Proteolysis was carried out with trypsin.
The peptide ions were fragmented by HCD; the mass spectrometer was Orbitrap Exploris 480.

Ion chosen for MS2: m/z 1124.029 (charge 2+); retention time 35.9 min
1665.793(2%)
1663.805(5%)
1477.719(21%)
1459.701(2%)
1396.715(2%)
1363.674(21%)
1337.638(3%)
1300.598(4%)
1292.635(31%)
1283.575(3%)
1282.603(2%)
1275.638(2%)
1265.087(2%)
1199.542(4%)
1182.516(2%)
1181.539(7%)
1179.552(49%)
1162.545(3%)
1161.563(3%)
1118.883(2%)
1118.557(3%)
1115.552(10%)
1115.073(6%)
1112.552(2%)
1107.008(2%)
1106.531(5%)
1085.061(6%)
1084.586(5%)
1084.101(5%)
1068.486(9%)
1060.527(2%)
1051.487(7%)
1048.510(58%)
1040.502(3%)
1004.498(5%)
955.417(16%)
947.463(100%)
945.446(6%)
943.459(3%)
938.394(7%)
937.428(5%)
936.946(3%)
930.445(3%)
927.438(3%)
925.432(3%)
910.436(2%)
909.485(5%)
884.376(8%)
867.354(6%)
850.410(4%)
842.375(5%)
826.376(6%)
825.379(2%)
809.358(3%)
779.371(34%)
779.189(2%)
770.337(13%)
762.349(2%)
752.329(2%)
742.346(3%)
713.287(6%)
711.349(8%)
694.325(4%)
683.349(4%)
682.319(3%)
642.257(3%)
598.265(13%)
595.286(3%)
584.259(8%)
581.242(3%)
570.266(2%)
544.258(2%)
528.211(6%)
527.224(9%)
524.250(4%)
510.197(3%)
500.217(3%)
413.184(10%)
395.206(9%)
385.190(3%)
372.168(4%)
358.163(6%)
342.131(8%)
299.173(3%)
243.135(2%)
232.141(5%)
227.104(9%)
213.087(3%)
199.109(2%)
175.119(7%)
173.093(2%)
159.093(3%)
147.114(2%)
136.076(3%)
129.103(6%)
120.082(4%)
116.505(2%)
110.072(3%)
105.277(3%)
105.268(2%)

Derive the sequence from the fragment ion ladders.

A neutral mass of 2246.043 Da follows from the precursor at m/z 1124.029 with charge 2+.

y ladder, read from the C-terminal end, beginning with water plus a proton (19.018):
y1 175.119: +156.101 = R
y2 232.141: +57.022 = G
y3 395.206: +163.065 = Y
y4 524.250: +129.044 = E
y5 595.286: +71.036 = A
y6 682.319: +87.033 = S
y7 779.371: +97.052 = P
y8 850.410: +71.039 = A
y9 947.463: +97.053 = P
y10 1048.510: +101.047 = T
y11 1179.552: +131.042 = M
y12 1292.635: +113.083 = L/I
y13 1363.674: +71.039 = A
y14 1477.719: +114.045 = N
y15 1663.805: +186.086 = W
Delta (MH+ - last y): 583.25 = an unassigned stretch

Beginning at a proton (1.007), read the b ions from the N-terminus:
b2 243.135: +242.128 = possibly E + L/I, or K + N (order not shown)
b3 358.163: +115.028 = D
b5 584.259: +226.096 = possibly E + P (order not shown)
b6 770.337: +186.078 = W
b7 884.376: +114.039 = N
b8 955.417: +71.041 = A
b10 1199.542: +244.125 = possibly F + P, or L/I + M (order not shown)
b11 1300.598: +101.056 = T

Putting the steps together: (242.128 Da)D(226.096 Da)WNALMTPAPSAEYGR. This is not a full sequence. L stands for leucine or isoleucine, which have the same mass.

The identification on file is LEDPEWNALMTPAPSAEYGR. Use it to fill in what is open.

242.128 = LE (calculated 242.127)
226.096 = PE (calculated 226.095)
Peptide mass: 2246.031 Da (calculated).

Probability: 99%
Labelled peaks: y9 at 947.46, y10 at 1048.51, y11 at 1179.55, y7 at 779.37, y12 at 1292.64, y14 at 1477.72, y13 at 1363.67, b8 at 955.42, int(PEWNA) at 598.27, b6 at 770.34, int(PEW) at 413.18, int(PEWN) at 527.22, y3 at 395.21, int(PE) at 227.10, b5 at 584.26, int(PEWNAL) at 711.35, b7 at 884.38, int(EDP) at 342.13, b8-NH3 at 938.39, b9-NH3 at 1051.49, b10-H2O at 1181.54, y1 at 175.12, b7-NH3 at 867.35, y17(2+) at 945.45, b3 at 358.16, int(DPEW) at 528.21, y2 at 232.14, y15 at 1663.81, y4 at 524.25, y8 at 850.41, b10 at 1199.54, b11 at 1300.60, int(WNA) at 372.17, a6 at 742.35, Y immonium at 136.08, y17-NH3(2+) at 936.95, b11-NH3 at 1283.58, y6 at 682.32, int(DP) at 213.09, W immonium at 159.09, y5 at 595.29, int(NAL) at 299.17, int(TP) at 199.11, y7-NH3 at 762.35, b2 at 243.14, b10-NH3 at 1182.52, y14-H2O at 1459.70, b6-H2O at 752.33